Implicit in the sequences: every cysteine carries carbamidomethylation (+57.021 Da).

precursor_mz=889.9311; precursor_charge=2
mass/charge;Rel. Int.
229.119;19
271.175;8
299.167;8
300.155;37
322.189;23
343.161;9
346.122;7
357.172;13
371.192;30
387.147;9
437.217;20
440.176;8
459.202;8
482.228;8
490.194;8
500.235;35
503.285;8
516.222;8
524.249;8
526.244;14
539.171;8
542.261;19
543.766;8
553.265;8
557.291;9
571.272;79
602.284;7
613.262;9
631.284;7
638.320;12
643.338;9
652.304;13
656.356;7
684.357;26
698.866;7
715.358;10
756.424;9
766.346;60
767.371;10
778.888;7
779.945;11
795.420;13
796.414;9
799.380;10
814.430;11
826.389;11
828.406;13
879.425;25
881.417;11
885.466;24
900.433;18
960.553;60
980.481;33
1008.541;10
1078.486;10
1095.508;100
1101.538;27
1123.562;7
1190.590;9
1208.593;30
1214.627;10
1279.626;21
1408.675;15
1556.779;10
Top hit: DLAAEAIDTLNNTDFR 0.99
Modified residues: none
Molecular formula: C75H119N21O29
Precursor error: -0.3 ppm
Matched intensity: 59%
Bond coverage: 12 of 15
Observed mass: 1777.848 Da
Residues the ladder does not order: D1-L2, N12-T13, F15-R16
Peak identities:
ion	m/z
y2	322.19
y3	437.22
y5	652.30
y6	766.35
y7	879.43
y8	980.48
y9	1095.51
y10	1208.59
y11	1279.63
y12	1408.68
b2	229.12
b3	300.16
b4	371.19
b5	500.24
b6	571.27
b7	684.36
b8	799.38
b9	900.43
y9-17	1078.49
y10-18	1190.59
y14-17(2+)	767.37
b5-18	482.23
b6-18	553.27
prec-17(2+)	881.42
internal-AAEA	343.16

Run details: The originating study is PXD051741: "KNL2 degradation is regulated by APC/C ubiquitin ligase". Origin (species): Arabidopsis thaliana. Sample conditions: extract: IgG bead affinity purification, in-gel tryptic digest. Protease used: trypsin. Measured on maXis.